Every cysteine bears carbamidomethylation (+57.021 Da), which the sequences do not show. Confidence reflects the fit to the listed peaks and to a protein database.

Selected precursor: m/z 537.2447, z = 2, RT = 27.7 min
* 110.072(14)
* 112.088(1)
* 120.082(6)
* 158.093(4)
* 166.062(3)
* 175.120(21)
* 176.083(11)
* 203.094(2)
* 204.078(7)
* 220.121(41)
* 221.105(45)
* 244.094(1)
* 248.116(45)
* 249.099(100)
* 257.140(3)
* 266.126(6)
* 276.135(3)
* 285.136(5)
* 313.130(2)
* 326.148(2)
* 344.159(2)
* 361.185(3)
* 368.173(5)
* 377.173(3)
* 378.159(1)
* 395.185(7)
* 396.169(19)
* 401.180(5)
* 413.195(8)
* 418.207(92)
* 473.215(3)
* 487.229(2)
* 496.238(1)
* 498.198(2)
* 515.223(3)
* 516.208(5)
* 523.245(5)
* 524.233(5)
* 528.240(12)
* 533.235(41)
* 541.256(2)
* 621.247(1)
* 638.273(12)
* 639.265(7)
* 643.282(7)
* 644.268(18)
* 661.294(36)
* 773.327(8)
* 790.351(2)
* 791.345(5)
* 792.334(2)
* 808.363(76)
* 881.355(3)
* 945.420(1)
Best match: QHFQDGGER, probability 99%
PTMs: none | Formula: C44H64N16O16 | Explained intensity: 79% | Backbone bonds with an ion: 7 of 8 | Protein: Oxidoreductase-like domain-containing protein 1 (OXLD1, Q5BKU9) | Organism: Homo sapiens | Observed mass: 1072.475 Da | Order not fixed by the main ion series: G7-E8
Assignments: 110.072: immonium H | 112.088: immonium R-NH3 | 120.082: immonium F | 158.093: y1-NH3 | 175.120: y1 | 244.094: internal QD | 248.116: b2-H2O | 249.099: b2-NH3 | 257.140: internal HF-CO | 266.126: b2 | 276.135: internal FQ | 285.136: internal HF | 344.159: y3-NH3 | 361.185: y3 | 395.185: b3-H2O | 396.169: b3-NH3 | 401.180: y4-NH3 | 413.195: b3 | 418.207: y4 | 473.215: y8^2 | 515.223: y5-H2O | 516.208: y5-NH3 | 523.245: b4-H2O | 524.233: b4-NH3 | 528.240: p-H2O^2 | 533.235: y5 | 541.256: b4 | 638.273: b5-H2O | 643.282: y6-H2O | 644.268: y6-NH3 | 661.294: y6 | 790.351: y7-H2O | 808.363: y7 | 881.355: b8-H2O | 945.420: y8

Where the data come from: The biological material was derived from Homo sapiens. Fragmented by HCD.